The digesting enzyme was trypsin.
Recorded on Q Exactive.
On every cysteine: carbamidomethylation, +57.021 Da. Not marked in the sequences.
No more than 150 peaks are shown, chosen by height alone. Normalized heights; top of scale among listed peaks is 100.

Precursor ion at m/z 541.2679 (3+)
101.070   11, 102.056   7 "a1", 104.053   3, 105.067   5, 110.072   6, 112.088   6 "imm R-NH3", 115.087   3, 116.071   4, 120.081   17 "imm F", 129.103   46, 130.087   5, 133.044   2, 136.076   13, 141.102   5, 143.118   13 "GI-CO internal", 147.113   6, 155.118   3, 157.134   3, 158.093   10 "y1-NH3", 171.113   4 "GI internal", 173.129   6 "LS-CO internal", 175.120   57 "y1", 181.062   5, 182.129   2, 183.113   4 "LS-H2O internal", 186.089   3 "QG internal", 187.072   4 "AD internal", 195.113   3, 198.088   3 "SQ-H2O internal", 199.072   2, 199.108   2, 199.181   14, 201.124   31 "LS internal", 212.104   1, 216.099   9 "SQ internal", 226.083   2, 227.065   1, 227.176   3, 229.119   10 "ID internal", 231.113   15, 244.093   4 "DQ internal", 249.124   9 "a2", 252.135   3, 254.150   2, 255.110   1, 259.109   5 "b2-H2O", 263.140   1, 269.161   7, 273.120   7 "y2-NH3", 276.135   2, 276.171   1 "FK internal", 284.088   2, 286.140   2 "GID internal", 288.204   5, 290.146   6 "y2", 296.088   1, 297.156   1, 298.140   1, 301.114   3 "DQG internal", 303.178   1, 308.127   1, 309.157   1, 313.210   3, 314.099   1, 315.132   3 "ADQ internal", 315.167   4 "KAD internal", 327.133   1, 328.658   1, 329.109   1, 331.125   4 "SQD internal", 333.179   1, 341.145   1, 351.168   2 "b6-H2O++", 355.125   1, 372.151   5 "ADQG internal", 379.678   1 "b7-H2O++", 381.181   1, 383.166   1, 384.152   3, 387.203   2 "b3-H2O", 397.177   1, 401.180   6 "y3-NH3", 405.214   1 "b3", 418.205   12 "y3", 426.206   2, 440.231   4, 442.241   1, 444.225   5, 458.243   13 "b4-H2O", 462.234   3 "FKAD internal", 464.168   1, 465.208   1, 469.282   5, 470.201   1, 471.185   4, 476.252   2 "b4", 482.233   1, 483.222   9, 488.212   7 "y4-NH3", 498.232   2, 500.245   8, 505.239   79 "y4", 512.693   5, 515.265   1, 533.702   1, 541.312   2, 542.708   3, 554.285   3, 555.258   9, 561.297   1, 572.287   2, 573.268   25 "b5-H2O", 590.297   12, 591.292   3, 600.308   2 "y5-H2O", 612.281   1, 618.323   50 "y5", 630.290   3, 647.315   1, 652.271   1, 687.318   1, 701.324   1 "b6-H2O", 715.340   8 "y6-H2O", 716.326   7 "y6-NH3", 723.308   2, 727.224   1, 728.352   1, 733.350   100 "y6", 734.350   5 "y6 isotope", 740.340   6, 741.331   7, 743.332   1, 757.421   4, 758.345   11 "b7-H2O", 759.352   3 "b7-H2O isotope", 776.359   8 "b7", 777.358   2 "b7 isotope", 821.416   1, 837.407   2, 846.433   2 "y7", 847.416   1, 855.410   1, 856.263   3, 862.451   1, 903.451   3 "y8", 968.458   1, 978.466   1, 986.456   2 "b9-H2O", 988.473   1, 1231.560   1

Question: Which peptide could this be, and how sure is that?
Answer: EFKADQGIDLSQDR, 99%

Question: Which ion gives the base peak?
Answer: The identity of the m/z 733.350 peak is y6: the last 6 residues (DLSQDR), charge 1+.

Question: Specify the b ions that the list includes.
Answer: b3, b4 and b7.

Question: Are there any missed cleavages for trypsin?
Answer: 1 altogether: after K3.

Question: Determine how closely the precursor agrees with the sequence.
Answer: That is an error of +4.6 ppm, since the calculated m/z is 541.2654.